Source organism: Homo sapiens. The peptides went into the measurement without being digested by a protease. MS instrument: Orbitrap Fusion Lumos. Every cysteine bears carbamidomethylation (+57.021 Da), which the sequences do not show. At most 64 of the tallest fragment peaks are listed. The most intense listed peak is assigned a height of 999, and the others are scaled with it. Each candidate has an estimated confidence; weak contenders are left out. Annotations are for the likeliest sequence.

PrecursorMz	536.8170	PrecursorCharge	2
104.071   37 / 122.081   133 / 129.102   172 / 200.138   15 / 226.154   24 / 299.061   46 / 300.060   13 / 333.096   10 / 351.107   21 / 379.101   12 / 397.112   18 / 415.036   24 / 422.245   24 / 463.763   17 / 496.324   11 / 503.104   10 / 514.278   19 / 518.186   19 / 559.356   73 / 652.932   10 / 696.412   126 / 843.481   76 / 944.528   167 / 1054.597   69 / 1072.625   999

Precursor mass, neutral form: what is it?
The calculation (m/z − 1.00728) × 2 returns 1071.619 Da.

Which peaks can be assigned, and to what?
y5 559.356, y6 696.412, y7 843.481, y7^2 422.245, y8 944.528, b4 514.278, y8-18^2 463.763, precursor 1072.625

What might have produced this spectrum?
KTFHGLLTR
Certainty: confident, 99%
Not ruled out: none

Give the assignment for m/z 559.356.
m/z 559.356 is labelled y5, which refers to the last 5 residues (GLLTR), charge 1+.

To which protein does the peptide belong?
Carabin (TBC1D10C, Q8IV04), residues 414 to 422.

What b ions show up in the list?
b4.

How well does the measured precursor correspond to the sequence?
The deviation from the calculated m/z of 536.8167 is +0.5 ppm.